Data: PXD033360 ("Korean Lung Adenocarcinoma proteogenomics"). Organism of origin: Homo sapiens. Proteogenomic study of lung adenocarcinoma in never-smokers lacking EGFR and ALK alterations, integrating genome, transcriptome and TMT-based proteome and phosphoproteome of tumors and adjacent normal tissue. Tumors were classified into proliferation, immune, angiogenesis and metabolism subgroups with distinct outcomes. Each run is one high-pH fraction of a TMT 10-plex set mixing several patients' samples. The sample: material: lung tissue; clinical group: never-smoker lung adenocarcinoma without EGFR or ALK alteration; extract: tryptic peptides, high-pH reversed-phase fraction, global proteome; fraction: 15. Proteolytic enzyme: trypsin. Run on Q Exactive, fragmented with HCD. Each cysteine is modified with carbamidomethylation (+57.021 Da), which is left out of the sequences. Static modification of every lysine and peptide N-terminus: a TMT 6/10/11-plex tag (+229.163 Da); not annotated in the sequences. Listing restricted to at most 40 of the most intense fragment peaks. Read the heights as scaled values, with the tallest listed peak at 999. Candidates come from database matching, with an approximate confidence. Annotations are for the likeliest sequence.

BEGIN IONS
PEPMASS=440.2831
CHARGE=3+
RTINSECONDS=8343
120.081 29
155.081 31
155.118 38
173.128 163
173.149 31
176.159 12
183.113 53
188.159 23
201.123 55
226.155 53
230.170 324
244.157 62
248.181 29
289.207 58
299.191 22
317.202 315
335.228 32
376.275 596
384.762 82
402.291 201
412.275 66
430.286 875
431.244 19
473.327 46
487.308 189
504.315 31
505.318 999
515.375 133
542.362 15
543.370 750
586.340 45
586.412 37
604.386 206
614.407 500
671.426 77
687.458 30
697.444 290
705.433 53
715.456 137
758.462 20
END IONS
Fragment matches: y1 (376.28) | y2 (505.32) | y3 (604.39) | y4 (705.43) | b1 (317.20) | b2 (430.29) | b3 (543.37) | b4 (614.41) | b5 (715.46) | y2-H2O (487.31) | y2-H2O^2 (244.16) | y5-H2O (758.46) | b2-H2O (412.28) | b5-H2O (697.44) | a1 (289.21) | a2 (402.29) | a3 (515.38) | a4 (586.41) | a5 (687.46) | int(TV-CO) (173.13) | int(TV-H2O) (183.11) | int(TV) (201.12) | intact tag (230.17)
Candidate sequences: {"SLIATVEK": "99%"}
Mods: only the fixed ones
Calculated mass: 1317.8273 Da
Precursor mass error: +0.1 ppm
Intensity explained: 91%
Bond coverage: 7 of 7
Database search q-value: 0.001
Protein: Cullin-4B (CUL4B, Q13620)
Residues: 439-446
Neutral mass: 1317.827 Da
Residues whose order the peaks leave open: none